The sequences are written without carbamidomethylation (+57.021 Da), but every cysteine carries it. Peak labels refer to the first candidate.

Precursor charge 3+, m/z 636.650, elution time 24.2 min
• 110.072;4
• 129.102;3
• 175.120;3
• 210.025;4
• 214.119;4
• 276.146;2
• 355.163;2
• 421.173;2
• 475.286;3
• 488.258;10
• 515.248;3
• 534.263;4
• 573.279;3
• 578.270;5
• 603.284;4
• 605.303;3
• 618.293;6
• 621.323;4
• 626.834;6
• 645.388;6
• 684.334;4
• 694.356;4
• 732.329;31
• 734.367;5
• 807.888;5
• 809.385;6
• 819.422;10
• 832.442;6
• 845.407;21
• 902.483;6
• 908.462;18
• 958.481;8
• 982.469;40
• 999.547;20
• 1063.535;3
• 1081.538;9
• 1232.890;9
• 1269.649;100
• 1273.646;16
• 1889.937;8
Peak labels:
| m/z | ion |
|---|---|
| 110.072 | imm(H) |
| 175.120 | y1 |
| 276.146 | b2-H2O |
| 421.173 | internal-GSFE |
| 488.258 | y5 |
| 603.284 | y6 |
| 732.329 | y7 |
| 807.888 | y15²⁺ |
| 809.385 | b7-H2O |
| 845.407 | y8 |
| 908.462 | b8-H2O |
| 982.469 | y9 |
| 1063.535 | b9 |
| 1081.538 | y10 |
Peptide call: [Formyl]-HKGSFEIVHIEDAAGNR [85%]
PTMs: formylation on the N-terminus | Cleavages seen: 8 of 16 | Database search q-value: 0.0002 | Protein match: 40S ribosomal protein S4 (CHLRE_06g308250v5, A8IMP6) | Species: Chlamydomonas reinhardtii | Observed mass: 1906.928 Da

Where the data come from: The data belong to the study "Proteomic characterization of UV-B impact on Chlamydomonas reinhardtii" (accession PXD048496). The sample comes from Chlamydomonas reinhardtii. Sample conditions: material: cells, membrane-enriched pellet; treatment: UV-B; time: 16 h; medium: High Salt Medium. Peptides were generated by digestion with trypsin. Acquisition instrument: Q Exactive HF.